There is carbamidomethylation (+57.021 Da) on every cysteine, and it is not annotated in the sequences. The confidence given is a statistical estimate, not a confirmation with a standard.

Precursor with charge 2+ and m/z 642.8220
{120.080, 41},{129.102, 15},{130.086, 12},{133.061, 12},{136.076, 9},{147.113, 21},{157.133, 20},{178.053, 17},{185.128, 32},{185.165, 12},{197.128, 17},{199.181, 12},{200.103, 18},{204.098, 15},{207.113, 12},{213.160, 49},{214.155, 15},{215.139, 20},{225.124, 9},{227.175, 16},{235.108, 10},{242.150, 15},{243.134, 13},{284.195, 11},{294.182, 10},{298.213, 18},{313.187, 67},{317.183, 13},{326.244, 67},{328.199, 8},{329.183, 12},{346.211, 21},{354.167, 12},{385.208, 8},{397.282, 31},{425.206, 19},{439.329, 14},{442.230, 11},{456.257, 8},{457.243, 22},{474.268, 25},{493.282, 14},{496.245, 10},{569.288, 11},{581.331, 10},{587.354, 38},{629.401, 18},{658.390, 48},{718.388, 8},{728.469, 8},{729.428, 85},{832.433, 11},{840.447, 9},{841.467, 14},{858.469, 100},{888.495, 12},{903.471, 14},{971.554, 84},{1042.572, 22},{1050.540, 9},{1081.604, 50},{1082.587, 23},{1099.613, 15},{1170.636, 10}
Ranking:
1. FSFANHSSLFK (0.90)
Modified residues: none
Precursor error: -0.3 ppm
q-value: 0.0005
Protein match: N-acetyltransferase ESCO2 (Esco2, Q8CIB9)
Taxon: Mus musculus
Residues whose order the peaks leave open: S7-L9
Peak identities:
* 147.113 = y1
* 294.182 = y2
* 581.331 = y5
* 718.388 = y6
* 832.433 = y7
* 903.471 = y8
* 1050.540 = y9
* 569.288 = y10++
* 235.108 = b2
* 129.102 = y1-H2O
* 130.086 = y1-NH3
* 207.113 = a2
* 120.080 = Imm-F

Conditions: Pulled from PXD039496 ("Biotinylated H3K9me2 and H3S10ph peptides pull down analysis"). The sample was prepared from Mus musculus. Sample conditions: strain: EGFP-SSC cell line; material: spermatogonial stem cell lysate; treatment: H3S10ph peptide bait; time: 48 h differentiation co-culture; extract: biotin-streptavidin peptide pull-down, on-bead digest. Proteins were proteolysed with trypsin. The mass spectrometer was Orbitrap Fusion Lumos. These are deconvoluted peaks, so an ion of higher charge, the precursor included, can appear at its 1+ m/z.